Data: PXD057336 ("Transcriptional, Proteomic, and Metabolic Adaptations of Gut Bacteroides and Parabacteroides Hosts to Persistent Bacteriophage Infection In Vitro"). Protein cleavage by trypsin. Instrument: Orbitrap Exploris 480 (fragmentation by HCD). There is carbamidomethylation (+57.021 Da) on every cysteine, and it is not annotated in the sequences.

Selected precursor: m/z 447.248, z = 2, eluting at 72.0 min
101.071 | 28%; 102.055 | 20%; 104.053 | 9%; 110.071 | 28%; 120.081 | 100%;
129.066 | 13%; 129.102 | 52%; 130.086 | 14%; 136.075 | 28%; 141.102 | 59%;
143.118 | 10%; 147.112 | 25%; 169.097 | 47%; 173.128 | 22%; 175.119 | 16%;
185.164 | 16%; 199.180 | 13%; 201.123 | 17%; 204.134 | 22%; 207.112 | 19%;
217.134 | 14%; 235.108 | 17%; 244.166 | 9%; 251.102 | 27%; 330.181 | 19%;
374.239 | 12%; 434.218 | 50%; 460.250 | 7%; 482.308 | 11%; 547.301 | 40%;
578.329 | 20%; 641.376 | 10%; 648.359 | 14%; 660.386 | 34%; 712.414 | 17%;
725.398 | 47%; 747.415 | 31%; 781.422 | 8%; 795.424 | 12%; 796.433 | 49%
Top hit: PAFGFGIGK
Estimated confidence: 99%
Runners-up: nothing close
Modified residues: none | Calculated monoisotopic mass: 892.4807 Da | Bond coverage: 6 of 8 | Precursor neutral mass: 892.481 Da
Marked peaks: 147.112: y1, 204.134: y2, 374.239: y4, 578.329: y6, 725.398: y7, 796.433: y8, 169.097: b2, 129.102: y1-H2O, 130.086: y1-NH3, 141.102: a2, 120.081: imm F